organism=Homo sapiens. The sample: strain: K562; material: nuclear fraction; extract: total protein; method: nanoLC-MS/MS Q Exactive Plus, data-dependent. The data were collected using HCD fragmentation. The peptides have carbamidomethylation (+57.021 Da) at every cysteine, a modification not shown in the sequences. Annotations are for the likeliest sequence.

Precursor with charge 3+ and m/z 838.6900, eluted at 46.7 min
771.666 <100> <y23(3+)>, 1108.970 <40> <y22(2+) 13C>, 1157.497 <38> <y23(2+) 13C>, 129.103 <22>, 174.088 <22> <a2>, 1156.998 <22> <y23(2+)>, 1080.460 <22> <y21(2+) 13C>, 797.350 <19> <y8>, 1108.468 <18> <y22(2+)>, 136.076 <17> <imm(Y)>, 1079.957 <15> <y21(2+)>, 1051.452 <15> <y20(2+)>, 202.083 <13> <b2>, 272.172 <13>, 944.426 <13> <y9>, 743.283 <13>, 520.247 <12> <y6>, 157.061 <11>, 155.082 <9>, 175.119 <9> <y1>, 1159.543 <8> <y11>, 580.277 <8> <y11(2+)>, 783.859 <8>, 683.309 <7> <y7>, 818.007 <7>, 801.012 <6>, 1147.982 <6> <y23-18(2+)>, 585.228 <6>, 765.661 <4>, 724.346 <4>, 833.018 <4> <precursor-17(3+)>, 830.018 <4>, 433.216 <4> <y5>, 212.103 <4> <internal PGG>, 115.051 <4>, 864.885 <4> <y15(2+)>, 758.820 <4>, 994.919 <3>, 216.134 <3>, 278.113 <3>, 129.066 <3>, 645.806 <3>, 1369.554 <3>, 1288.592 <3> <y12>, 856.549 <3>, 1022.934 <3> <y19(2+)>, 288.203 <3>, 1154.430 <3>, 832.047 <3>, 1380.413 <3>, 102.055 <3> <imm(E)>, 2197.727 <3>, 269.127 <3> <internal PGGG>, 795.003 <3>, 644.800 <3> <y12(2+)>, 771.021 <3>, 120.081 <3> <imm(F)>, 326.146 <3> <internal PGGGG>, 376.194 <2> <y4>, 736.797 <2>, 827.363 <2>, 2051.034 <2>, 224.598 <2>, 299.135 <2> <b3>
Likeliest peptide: NSPGGGGGSDYNYESKFNYSGSGGR
Probability correct: 99%
Molecular formula: C105H148N32O41; Theoretical neutral mass: 2513.0480 Da; Explained intensity: 73%; Neutral mass: 2513.048 Da; Residues whose order the peaks leave open: N1-S2, G7-D10, Y11-Y13, S15-K16, S22-G24